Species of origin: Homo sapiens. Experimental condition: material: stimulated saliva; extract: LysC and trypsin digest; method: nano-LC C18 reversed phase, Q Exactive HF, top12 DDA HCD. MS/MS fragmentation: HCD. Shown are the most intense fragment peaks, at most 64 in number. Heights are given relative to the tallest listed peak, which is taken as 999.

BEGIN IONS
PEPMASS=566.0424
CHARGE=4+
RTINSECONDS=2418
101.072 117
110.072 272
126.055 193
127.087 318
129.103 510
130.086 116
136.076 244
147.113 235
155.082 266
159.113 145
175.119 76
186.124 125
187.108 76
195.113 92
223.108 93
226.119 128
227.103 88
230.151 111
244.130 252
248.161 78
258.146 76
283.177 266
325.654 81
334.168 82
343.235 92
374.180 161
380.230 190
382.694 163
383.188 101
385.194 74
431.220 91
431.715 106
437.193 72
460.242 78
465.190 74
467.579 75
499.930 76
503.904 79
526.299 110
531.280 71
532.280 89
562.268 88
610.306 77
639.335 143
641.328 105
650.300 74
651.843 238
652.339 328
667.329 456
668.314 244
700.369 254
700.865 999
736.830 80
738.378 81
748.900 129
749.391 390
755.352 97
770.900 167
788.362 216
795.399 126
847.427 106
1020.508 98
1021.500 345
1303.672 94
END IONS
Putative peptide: GGNRPQGPPPPGKPQ[+0.9840]GPPPQGDK [99%]
PTMs: deamidation on Q15
Molecular formula: C98H153N31O31
Calculated mass: 2260.1349 Da
Precursor mass error: +2.5 ppm
Intensity explained: 64%
Bonds covered: 11 of 22
Protein: Basic salivary proline-rich protein 1 (PRB1, P04280)
Position in protein: 247-269
Protein's organism: Homo sapiens
Stretches of unproven order: G1-R4, P5-Q6, P11-K13, P14-Q15, P18-D22
Identified fragments: immonium Q 101.07 | internal GP-28 127.09 | y1-18 129.10 | y1-17 130.09 | y1 147.11 | internal GP 155.08 | internal GK 186.12 | internal PP 195.11 | internal PQ 226.12 | internal PQ[+0.9840] 227.10 | y2-18 244.13 | internal PGK 283.18 | b7-17^2 325.65 | b7^2 334.17 | b8-17^2 374.18 | internal PPGK 380.23 | b8^2 382.69 | b4 385.19 | b9^2 431.22 | y14^3 467.58 | y15^3 499.93 | y16^3 532.28 | b6 610.31 | a7 639.34 | y6 641.33 | b7-17 650.30 | y13^2 652.34 | b7 667.33 | y14^2 700.87 | y7 738.38 | y15^2 749.39 | y8 795.40 | y10 1021.50 | y13 1303.67